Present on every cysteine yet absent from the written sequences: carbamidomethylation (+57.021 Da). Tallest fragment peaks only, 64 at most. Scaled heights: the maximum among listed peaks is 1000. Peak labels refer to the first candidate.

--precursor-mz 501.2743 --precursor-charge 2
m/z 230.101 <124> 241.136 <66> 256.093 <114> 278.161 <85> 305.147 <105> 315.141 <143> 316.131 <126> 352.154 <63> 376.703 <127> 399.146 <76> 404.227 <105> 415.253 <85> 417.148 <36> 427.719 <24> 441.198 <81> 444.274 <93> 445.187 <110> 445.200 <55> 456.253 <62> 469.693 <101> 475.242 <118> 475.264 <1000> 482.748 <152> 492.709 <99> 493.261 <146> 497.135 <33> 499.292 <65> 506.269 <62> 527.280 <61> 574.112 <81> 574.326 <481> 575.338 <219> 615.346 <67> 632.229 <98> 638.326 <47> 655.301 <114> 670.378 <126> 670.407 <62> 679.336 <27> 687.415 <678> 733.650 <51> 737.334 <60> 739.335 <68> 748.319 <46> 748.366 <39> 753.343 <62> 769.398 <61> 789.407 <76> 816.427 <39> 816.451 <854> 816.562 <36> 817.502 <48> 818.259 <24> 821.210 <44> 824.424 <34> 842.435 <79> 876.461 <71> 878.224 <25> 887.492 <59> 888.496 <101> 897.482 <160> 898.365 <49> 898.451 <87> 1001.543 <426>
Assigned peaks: [(404.227, "y3"), (475.264, "y4"), (527.280, "b5"), (574.326, "y5"), (670.378, "y6-17"), (687.415, "y6"), (816.451, "y7"), (887.492, "y8")]
Proposed peptide: NAELVATQR - 0.99
PTMs: none | Elemental formula: C41H72N14O15 | Theoretical neutral mass: 1000.5302 Da | Share of listed intensity explained: 41% | Cleavages seen: 6 of 8 | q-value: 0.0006 | Species: Chlamydomonas reinhardtii | Neutral mass: 1000.534 Da | Residues whose order the peaks leave open: T7-R9

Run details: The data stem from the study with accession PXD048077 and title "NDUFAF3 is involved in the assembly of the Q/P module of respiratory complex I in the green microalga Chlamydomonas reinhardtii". The material is from Chlamydomonas reinhardtii. Sample conditions: material: purified mitochondria; extract: immunoprecipitation eluate. The digesting enzyme was trypsin. Recorded on Q Exactive.